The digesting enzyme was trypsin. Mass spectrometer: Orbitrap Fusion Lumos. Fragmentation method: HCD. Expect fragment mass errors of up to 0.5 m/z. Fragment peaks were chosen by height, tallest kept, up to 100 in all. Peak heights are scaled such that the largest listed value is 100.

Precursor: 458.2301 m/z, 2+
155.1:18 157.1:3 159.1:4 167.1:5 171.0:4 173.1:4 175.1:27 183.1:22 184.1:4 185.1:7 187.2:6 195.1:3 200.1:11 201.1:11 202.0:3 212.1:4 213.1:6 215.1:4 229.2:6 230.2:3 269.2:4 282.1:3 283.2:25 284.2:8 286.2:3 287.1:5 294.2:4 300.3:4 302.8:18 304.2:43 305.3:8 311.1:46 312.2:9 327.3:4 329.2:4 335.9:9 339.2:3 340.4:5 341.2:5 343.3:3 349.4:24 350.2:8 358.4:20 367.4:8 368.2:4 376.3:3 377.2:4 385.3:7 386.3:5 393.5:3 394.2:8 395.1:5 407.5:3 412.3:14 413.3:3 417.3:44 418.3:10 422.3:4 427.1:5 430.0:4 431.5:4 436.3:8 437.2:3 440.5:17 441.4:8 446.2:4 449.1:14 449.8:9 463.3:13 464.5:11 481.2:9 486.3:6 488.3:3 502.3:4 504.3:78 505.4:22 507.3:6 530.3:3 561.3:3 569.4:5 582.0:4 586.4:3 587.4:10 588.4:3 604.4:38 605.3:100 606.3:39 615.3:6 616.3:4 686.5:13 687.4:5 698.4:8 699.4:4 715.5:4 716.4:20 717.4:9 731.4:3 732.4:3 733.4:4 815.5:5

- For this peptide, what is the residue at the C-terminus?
  R (arginine).

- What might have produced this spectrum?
  [Gln->pyro-Glu]-QAQTSIER
Match probability: 99%

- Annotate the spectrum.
  155.1: a2
157.1: y1-18
175.1: y1
183.1: b2
283.2: a3
286.2: y2-18
287.1: y2-17
294.2: b3-17
304.2: y2
311.1: b3
394.2: b4-18
412.3: b4
413.3: b4 isotope
417.3: y3
418.3: y3 isotope
449.1: precursor-18(2+)
481.2: b5-18
486.3: y4-18
504.3: y4
505.4: y4 isotope
587.4: y5-18
605.3: y5
606.3: y5 isotope
716.4: y6-17
717.4: y6-17 isotope
733.4: y6

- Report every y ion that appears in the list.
  y1, y2, y3, y4, y5 and y6.

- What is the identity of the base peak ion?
  m/z 605.3 represents y5, namely the last 5 residues (TSIER), charge 1+.

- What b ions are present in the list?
  b2, b3 and b4.

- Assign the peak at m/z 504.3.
  The ion y4 accounts for m/z 504.3: the last 4 residues (SIER), charge 1+.